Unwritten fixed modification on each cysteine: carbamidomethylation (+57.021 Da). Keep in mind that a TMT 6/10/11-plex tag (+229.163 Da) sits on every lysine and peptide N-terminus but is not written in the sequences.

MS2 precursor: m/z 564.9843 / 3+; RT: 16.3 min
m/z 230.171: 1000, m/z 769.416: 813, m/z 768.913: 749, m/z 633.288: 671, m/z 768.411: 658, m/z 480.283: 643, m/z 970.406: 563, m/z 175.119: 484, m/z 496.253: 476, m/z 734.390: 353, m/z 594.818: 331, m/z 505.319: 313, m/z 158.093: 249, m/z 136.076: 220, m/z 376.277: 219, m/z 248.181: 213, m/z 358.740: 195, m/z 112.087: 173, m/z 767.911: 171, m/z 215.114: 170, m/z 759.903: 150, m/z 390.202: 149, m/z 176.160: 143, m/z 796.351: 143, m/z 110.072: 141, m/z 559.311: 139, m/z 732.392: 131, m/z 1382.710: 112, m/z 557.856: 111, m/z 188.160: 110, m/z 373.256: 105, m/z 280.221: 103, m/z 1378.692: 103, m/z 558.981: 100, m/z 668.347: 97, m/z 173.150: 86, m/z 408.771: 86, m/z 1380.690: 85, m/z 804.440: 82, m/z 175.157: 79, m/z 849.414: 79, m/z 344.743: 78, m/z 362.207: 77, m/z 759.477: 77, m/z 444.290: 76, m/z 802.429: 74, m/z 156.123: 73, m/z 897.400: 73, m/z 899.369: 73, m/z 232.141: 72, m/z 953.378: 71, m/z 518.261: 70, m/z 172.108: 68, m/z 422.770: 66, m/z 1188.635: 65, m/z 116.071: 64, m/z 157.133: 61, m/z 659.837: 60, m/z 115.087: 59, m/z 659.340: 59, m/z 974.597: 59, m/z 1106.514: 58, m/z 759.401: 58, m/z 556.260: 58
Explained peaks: 376.277 (y1); 505.319 (y2); 734.390 (y5); 849.414 (y6); 1106.514 (y8); 358.740 (b2++); 422.770 (b3++); 480.283 (b4++); 1188.635 (b7); 594.818 (b7++); 659.340 (b8++); 558.981 (precursor-H2O+++); 559.311 (precursor-NH3+++); 230.171 (whole tag); 659.837 (b8++ isotope)
Proposed peptide: KEQDGGDEK
Confidence: 99%
Mods: only the fixed ones
Formula: C63[13C]12H124N15[15N]3O25
Calculated monoisotopic mass: 1691.9299 Da
Error: +0.7 ppm
Explained intensity: 29%
Bonds covered: 6 of 8
Protein's organism: Oreochromis niloticus
Likely also present: CQDYTGR (2+), giving 175.119 (y1); 232.141 (y2); 496.253 (y4); 518.261 (b2); 633.288 (b3); 796.351 (b4); 897.400 (b5)

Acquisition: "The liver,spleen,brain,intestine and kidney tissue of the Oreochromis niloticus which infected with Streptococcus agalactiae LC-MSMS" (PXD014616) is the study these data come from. Source species: Oreochromis niloticus niloticus. Sample conditions: fraction: 5. Digestion enzyme: trypsin. Recorded with HCD fragmentation (instrument: Q Exactive).